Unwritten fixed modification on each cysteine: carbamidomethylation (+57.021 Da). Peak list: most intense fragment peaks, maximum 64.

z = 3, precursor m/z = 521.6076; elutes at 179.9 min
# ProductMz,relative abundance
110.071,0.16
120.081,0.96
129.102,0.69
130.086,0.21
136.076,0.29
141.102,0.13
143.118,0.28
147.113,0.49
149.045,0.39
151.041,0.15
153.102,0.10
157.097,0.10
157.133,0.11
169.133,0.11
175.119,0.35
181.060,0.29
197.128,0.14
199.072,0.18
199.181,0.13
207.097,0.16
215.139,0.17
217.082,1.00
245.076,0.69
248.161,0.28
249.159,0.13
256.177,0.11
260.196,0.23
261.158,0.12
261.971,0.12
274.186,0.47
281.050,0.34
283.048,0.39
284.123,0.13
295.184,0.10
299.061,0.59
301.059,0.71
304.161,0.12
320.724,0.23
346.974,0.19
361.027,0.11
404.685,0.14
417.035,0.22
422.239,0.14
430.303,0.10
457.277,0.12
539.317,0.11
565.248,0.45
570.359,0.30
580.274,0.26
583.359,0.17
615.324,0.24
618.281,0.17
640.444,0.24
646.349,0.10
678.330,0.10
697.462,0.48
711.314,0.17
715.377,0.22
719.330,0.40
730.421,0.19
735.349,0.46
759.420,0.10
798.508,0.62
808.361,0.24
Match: TDKWIALGISDDTK
ID confidence: 0.99
PTMs: none; Mass error: +1.4 ppm; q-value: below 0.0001; Observed mass: 1561.801 Da; Order not fixed by the main ion series: T1-D2, K3-A6, S10-D12
Assigned peaks: 217.08: b2+; 129.10: y1-H2O+; 147.11: y1+; 735.35: y7+; 565.25: y5+; 248.16: y2+; 715.38: b6+; 130.09: y1-NH3+; 199.07: b2-H2O+; 678.33: y6+

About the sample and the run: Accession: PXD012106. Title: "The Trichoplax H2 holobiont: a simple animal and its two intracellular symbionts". Sample: Trichoplax sp. H2. Sample details: material: whole animals. For digestion, trypsin was used. Fragmentation by HCD; spectra measured on Q Exactive.